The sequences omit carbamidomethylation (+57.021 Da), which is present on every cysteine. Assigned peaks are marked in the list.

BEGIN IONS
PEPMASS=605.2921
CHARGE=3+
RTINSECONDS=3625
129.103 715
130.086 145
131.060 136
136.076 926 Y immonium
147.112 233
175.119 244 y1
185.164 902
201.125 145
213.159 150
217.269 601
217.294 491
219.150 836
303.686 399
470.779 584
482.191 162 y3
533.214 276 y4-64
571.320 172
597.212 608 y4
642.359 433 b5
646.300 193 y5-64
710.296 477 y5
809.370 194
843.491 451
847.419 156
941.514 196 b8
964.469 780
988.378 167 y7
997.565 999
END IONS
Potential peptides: {"RKEIDLADYLDM[Oxidation]CR": "very strong"}
Formula: C75H124N22O26S2; Calculated mass: 1812.8499 Da; Precursor mass error: +2.5 ppm; Explained intensity: 31%; Bond coverage: 7 of 13; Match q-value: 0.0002; Precursor neutral mass: 1812.854 Da

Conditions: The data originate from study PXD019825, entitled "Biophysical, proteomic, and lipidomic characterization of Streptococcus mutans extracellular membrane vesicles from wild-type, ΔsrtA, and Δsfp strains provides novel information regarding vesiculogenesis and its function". The specimen is from Streptococcus mutans serotype C. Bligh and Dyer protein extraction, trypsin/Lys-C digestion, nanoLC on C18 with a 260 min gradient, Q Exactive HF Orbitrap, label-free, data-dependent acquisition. Conditions of this sample: material: cytoplasmic membrane; medium: Terleckyj defined medium; genotype: wild type. The proteins underwent trypsin digestion. Spectra from Q Exactive HF.